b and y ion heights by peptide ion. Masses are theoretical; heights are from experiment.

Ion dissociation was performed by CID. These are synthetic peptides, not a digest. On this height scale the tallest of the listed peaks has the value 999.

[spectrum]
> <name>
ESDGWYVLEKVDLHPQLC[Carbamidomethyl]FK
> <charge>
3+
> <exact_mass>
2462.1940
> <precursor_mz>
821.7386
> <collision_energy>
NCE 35
mz, Intensity, Ion
792.407, 999, y6
945.003, 890, y15²⁺
521.779, 484, y8²⁺
711.333, 437, b12²⁺
863.471, 406, y14²⁺
692.874, 297, y11²⁺
813.937, 281, y13²⁺
757.395, 187, y12²⁺
1421.658, 172, b12
1124.067, 140, y18²⁺
836.404, 109, b14²⁺
1038.043, 109, y16²⁺
628.826, 94, y10²⁺
767.875, 94, b13²⁺
1066.553, 94, y17²⁺
465.237, 78, y7²⁺
1159.052, 78, b19²⁺
929.466, 62, y7
1157.577, 62, y9
396.707, 47, y6²⁺
837.341, 47, b7
1042.550, 47, y8
294.181, 31, y2
454.212, 31, y3
575.210, 31, b5
579.292, 31, y9²⁺
695.354, 31, y5
738.273, 31, b6
884.931, 31, b15²⁺
948.960, 31, b16²⁺
950.425, 31, b8
1005.502, 31, b17²⁺
1079.468, 31, b9
567.296, 16, y4
604.285, 16, b10²⁺
653.819, 16, b11²⁺
1534.742, 16, b13

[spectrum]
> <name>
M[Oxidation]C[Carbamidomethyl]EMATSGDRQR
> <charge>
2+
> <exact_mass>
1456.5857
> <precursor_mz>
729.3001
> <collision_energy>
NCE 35
mz, Intensity, Ion
459.279, 999, y3
999.322, 390, b9
511.246, 375, y9²⁺
639.194, 250, b5
303.178, 203, y2
655.782, 156, y11²⁺
437.116, 125, b3
575.767, 109, y10²⁺
1283.481, 94, b11
308.073, 62, b2
445.726, 62, y8²⁺
568.156, 62, b4
631.327, 62, y5
740.241, 47, b6
1155.423, 47, b10
642.244, 31, b11²⁺
718.359, 31, y6
819.407, 31, y7
890.444, 31, y8
1021.484, 31, y9
574.306, 16, y4
578.215, 16, b10²⁺

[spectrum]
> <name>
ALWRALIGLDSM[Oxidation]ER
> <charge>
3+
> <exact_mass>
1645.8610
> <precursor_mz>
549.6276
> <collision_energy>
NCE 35
mz, Intensity, Ion
527.309, 999, b4
653.256, 863, y5
412.761, 726, b7²⁺
497.813, 726, b9²⁺
731.877, 636, y12²⁺
824.514, 545, b7
823.361, 454, y7
441.271, 409, b8²⁺
711.430, 363, b6
468.726, 272, y8²⁺
538.229, 272, y4
881.536, 272, b8
672.361, 182, b12²⁺
304.162, 136, y2
356.219, 136, b6²⁺
451.197, 136, y3
766.340, 136, y6
327.132, 91, y5²⁺
383.674, 91, y6²⁺
525.268, 91, y9²⁺
598.346, 91, b5
936.445, 91, y8
185.128, 45, b2
638.838, 45, y11²⁺
994.620, 45, b9

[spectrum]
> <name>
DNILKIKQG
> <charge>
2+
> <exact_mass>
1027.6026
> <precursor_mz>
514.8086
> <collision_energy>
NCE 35
mz, Intensity, Ion
686.456, 999, y6
457.295, 759, y8²⁺
697.424, 599, b6
230.077, 559, b2
573.372, 559, y5
477.293, 480, b8²⁺
343.161, 400, b3
825.519, 400, b7
445.277, 320, y4
400.274, 280, y7²⁺
456.245, 240, b4
799.540, 200, y7
204.098, 160, y2
332.193, 160, y3
584.340, 160, b5
349.216, 80, b6²⁺
413.263, 40, b7²⁺

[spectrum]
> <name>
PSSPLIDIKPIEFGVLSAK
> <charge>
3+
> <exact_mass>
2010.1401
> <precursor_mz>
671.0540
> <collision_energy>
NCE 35
mz, Intensity, Ion
870.519, 999, y16²⁺
914.035, 889, y17²⁺
1060.604, 519, y10
957.551, 490, y18²⁺
765.451, 460, y14²⁺
651.395, 380, y12²⁺
710.372, 320, b7
530.805, 240, y10²⁺
595.345, 200, b6
850.467, 180, y8
708.909, 160, y13²⁺
823.456, 130, b8
951.551, 130, b9
821.993, 120, y15²⁺
721.424, 110, y7
963.551, 90, y9
574.356, 80, y6
645.869, 70, b12²⁺
272.124, 60, b3
581.348, 50, b11²⁺
897.506, 50, b17²⁺
482.261, 40, b5
524.805, 40, b10²⁺
853.990, 40, b16²⁺
418.266, 30, y4
797.448, 30, b15²⁺
933.025, 30, b18²⁺
1188.699, 30, y11
305.182, 20, y3
369.177, 20, b4
517.334, 20, y5
747.914, 20, b14²⁺
1301.783, 20, y12
476.279, 10, b9²⁺
1416.810, 10, y13

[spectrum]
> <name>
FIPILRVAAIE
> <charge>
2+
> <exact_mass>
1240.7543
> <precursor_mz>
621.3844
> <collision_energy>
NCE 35
mz, Intensity, Ion
491.308, 999, y9²⁺
981.609, 500, y9
910.587, 230, b8
547.850, 170, y10²⁺
261.160, 130, b2
332.182, 80, y3
771.472, 40, y7
658.388, 30, y6
740.482, 30, b6
839.550, 30, b7
1094.693, 30, y10
403.219, 20, y4
584.381, 20, b5
471.297, 10, b4
502.287, 10, y5

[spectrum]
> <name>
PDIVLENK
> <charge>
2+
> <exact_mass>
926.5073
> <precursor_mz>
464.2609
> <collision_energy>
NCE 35
mz, Intensity, Ion
715.435, 999, y6
602.351, 929, y5
503.282, 729, y4
213.087, 689, b2
326.171, 559, b3
261.156, 430, y2
830.462, 410, y7
425.239, 340, b4
667.366, 300, b6
390.198, 200, y3
538.324, 150, b5
781.409, 40, b7
147.113, 20, y1